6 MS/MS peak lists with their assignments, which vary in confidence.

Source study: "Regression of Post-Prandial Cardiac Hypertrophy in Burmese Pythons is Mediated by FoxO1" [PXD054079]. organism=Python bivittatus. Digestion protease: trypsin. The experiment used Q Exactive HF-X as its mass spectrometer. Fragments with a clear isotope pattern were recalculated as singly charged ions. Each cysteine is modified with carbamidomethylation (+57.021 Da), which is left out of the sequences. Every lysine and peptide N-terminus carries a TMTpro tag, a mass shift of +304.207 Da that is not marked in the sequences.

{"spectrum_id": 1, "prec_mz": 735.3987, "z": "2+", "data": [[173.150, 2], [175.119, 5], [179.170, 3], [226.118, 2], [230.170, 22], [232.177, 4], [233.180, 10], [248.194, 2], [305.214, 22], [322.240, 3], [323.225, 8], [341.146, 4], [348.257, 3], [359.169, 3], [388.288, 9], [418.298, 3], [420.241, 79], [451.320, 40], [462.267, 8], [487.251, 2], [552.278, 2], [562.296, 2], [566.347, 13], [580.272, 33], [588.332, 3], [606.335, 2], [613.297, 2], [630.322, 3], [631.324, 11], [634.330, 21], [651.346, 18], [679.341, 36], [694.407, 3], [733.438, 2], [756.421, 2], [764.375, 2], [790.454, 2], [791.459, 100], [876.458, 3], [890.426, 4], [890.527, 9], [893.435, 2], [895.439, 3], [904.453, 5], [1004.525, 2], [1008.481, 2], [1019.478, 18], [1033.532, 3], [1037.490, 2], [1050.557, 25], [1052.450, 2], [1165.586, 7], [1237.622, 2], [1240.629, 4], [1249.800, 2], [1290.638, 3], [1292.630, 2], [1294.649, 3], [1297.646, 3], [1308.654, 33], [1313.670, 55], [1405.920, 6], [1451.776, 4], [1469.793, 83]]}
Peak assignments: 451.32 is y1, 566.35 is y2, 694.41 is y3, 791.46 is y4, 890.53 is y5, 1050.56 is y6, 420.24 is b1, 580.27 is b2, 679.34 is b3, 904.45 is b5, 1019.48 is b6, 1033.53 is y6-NH3, 552.28 is a2, 651.35 is a3, 876.46 is a5, 1469.79 is precursor, 226.12 is internal PQ, 341.15 is internal PQD, 305.21 is intact tag
Potential peptides:
#1 N(deam)CVPQDK | almost certain, 99%
Precursor error: -0.9 ppm
Protein's organism: Python bivittatus

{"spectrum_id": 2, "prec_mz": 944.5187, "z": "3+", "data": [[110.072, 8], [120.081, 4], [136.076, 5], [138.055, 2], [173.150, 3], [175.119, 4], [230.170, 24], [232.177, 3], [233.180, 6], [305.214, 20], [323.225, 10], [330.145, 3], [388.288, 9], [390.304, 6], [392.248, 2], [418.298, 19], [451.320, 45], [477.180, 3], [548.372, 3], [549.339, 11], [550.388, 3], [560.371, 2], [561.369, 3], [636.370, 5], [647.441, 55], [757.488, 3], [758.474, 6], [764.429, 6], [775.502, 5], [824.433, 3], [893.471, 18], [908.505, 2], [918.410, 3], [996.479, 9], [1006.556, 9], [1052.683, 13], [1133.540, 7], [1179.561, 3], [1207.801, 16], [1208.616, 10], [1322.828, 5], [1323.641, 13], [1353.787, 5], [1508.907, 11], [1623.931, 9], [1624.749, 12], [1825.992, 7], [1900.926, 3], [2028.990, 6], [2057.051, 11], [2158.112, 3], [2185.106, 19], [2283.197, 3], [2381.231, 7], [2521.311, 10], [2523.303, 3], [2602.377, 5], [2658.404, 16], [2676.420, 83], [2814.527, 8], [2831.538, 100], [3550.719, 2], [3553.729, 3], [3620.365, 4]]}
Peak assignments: 451.32 is y1, 550.39 is y2, 647.44 is y3, 775.50 is y4, 1207.80 is y5, 1322.83 is y6, 1508.91 is y7, 1623.93 is y8, 1825.99 is y10, 2283.20 is y14, 418.30 is b1, 549.34 is b2, 636.37 is b3, 764.43 is b4, 893.47 is b5, 1006.56 is b6, 1208.62 is b8, 1323.64 is b9, 1624.75 is b11, 2057.05 is b12, 2185.11 is b13, 2381.23 is b15, 757.49 is y4-H2O, 758.47 is y4-NH3, 390.30 is a1, 2831.54 is precursor, 561.37 is internal KQ, 305.21 is intact tag
Potential peptides:
#1 LMSQEISDDWDKQPVK | almost certain, 99%
Precursor error: -0.5 ppm
Protein's organism: Python bivittatus

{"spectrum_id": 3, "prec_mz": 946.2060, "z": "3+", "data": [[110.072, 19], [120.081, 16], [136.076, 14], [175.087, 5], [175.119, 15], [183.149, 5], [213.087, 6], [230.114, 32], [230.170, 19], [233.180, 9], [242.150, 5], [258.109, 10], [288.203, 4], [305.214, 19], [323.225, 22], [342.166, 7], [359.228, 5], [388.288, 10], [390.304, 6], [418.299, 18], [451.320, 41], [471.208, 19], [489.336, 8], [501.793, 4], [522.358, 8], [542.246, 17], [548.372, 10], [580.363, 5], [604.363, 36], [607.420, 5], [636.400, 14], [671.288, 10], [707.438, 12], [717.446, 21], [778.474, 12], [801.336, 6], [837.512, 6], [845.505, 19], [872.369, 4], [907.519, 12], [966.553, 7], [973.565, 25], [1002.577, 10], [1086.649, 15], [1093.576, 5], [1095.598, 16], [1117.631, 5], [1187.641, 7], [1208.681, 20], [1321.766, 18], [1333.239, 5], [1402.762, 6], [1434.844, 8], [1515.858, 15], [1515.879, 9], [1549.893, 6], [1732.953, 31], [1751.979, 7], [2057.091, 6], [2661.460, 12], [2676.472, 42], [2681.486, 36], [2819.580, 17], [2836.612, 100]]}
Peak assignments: 175.12 is y1, 607.42 is y2, 837.51 is y4, 966.55 is y5, 1095.60 is y6, 1208.68 is y7, 1321.77 is y8, 1434.84 is y9, 418.30 is b1, 489.34 is b2, 604.36 is b3, 717.45 is b4, 845.51 is b5, 973.57 is b6, 1086.65 is b7, 1402.76 is b9, 1515.86 is b10, 1732.95 is y11-H2O, 390.30 is a1, 2836.61 is precursor, 305.21 is intact tag
Potential peptides:
#1 LADLQQLW(ox)NLLIEETEKR | more likely than not, 75%

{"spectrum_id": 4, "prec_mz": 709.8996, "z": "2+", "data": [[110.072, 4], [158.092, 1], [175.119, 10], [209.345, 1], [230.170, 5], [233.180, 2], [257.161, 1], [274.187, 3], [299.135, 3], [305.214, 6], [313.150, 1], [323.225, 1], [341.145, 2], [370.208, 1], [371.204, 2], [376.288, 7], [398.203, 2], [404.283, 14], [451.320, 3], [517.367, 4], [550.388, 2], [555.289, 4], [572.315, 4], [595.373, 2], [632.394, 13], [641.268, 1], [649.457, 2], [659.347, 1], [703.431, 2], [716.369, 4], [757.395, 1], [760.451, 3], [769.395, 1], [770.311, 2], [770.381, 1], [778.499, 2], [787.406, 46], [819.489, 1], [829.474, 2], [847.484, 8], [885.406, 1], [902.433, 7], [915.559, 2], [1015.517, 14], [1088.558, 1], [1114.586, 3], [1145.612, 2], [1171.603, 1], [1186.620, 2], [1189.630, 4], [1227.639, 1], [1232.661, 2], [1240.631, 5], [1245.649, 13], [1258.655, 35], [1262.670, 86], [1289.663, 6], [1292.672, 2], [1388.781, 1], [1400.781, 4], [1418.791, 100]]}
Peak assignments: 175.12 is y1, 274.19 is y2, 572.32 is y5, 659.35 is y6, 716.37 is y7, 787.41 is y8, 902.43 is y9, 1015.52 is y10, 404.28 is b1, 517.37 is b2, 632.39 is b3, 703.43 is b4, 760.45 is b5, 847.48 is b6, 1145.61 is b9, 158.09 is y1-NH3, 257.16 is y2-NH3, 371.20 is y3-NH3, 555.29 is y5-NH3, 769.40 is y8-H2O, 770.38 is y8-NH3, 885.41 is y9-NH3, 829.47 is b6-H2O, 376.29 is a1, 819.49 is a6, 1418.79 is precursor, 299.14 is internal PSN, 313.15 is internal AGSP, 398.20 is internal PSNV, 305.21 is intact tag
Potential peptides:
#1 VLN(deam)AGSPSNVR | almost certain, 99%
Precursor error: -0.2 ppm
Protein's organism: Python bivittatus

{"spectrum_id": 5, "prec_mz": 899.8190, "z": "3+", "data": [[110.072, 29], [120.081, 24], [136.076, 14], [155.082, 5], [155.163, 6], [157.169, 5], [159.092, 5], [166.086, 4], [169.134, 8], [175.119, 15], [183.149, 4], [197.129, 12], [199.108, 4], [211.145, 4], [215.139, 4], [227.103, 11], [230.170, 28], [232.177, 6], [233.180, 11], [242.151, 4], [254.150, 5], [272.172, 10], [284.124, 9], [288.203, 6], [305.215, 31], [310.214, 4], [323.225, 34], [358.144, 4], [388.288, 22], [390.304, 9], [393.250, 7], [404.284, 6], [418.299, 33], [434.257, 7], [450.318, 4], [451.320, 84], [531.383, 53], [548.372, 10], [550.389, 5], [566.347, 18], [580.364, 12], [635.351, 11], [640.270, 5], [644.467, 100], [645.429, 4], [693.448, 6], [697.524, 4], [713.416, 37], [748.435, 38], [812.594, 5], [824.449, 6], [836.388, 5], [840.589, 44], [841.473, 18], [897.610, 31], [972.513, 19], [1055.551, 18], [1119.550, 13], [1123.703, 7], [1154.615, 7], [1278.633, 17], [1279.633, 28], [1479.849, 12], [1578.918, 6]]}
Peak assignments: 451.32 is y1, 566.35 is y2, 713.42 is y3, 841.47 is y4, 972.51 is y5, 1119.55 is y6, 418.30 is b1, 531.38 is b2, 644.47 is b3, 840.59 is b5, 897.61 is b6, 1123.70 is b8, 1479.85 is b12, 1578.92 is b13, 824.45 is y4-NH3, 1055.55 is y6-CH4SO, 1154.62 is y7-CH4SO, 390.30 is a1, 812.59 is a5, 155.08 is internal GP, 169.13 is internal PV-CO, 183.15 is internal LP-CO, 197.13 is internal PV, 199.11 is internal PE-CO, 211.15 is internal LP, 227.10 is internal PE, 254.15 is internal PVG, 284.12 is internal GPE, 310.21 is internal LPV, 120.08 is Imm-F, 305.22 is intact tag
Potential peptides:
#1 LILPVGPEGGNQVM(ox)MQFDK | highly likely, 85%
Precursor error: -6.5 ppm
Protein's organism: Python bivittatus

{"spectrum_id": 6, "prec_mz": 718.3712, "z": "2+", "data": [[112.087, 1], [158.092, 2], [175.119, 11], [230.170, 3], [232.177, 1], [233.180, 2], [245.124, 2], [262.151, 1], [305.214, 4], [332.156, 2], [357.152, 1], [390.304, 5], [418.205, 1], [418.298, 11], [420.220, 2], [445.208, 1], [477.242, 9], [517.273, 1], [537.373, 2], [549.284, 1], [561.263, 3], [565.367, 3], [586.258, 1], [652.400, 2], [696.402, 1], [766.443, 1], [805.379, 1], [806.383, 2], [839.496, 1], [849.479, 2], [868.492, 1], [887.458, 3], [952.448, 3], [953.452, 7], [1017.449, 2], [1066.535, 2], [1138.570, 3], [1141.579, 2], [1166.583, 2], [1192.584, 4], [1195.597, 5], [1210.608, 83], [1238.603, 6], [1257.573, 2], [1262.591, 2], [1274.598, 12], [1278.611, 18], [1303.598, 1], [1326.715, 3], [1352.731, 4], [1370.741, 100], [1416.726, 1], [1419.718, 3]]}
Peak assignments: 175.12 is y1, 262.15 is y2, 420.22 is y4, 418.30 is b1, 565.37 is b2, 652.40 is b3, 766.44 is b5, 158.09 is y1-NH3, 245.12 is y2-NH3, 332.16 is y3-NH3, 805.38 is y9-CH4SO, 952.45 is y10-CH4SO, 849.48 is b6-H2O, 390.30 is a1, 537.37 is a2, 112.09 is Imm-R-NH3, 305.21 is intact tag, 806.38 is y9-CH4SO isotope, 953.45 is y10-CH4SO isotope
Potential peptides:
#1 LFSGGTM(ox)ASSR isolated at M+2 | highly likely, 90%
Protein's organism: Python bivittatus